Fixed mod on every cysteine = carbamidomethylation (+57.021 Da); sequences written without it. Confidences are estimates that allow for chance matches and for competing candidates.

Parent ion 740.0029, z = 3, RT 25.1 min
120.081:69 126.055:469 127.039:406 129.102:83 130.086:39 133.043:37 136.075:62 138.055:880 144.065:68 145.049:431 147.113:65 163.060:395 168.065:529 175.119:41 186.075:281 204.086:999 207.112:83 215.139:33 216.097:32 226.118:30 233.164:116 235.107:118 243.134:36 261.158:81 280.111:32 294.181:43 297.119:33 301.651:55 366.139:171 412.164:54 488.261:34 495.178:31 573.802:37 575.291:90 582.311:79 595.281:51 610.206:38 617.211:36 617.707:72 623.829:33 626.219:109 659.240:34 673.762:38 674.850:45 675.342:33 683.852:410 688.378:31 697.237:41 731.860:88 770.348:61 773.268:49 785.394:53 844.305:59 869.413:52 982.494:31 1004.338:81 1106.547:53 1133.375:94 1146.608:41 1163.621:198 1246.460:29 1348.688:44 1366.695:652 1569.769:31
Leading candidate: IFTN[+1054.3700]ISGHFK, 0.90
Modified residues: an N-glycan of composition HexNAc2Hex4 on N4 | Chemical formula: C95H148N16O44 | Protein: Mucin-2 (Fcgbpl1, E9PVG8) | Residues whose order the peaks leave open: I1-F2, T3-N4, G7-H8
Assignments: 147.113 y1 | 294.181 y2 | 488.261 y4 | 575.291 y5 | 688.378 y6 | 261.158 b2 | 129.102 y1-H2O | 130.086 y1-NH3 | 785.394 y7-NH3 | 233.164 a2 | 138.055 HexNAc fragment oxonium | 144.065 HexNAc fragment oxonium | 168.065 HexNAc-2H2O oxonium | 186.075 HexNAc-H2O oxonium | 204.086 HexNAc oxonium | 366.139 HexHexNAc oxonium | 582.311 Y0++ | 683.852 Y1++ | 1163.621 Y0 | 1366.695 Y1 | 1569.769 Y2 | 216.097 int(TN) | 120.081 immonium F

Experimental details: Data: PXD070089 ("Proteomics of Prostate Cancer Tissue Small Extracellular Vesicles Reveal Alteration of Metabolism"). organism=Mus musculus. Recorded for this sample: material: prostate tissue small extracellular vesicles; extract: ultracentrifugation with iodixanol density cushion. Peptides were produced with trypsin as the protease. The fragmentation method was HCD, and the measurements were made on Q Exactive HF.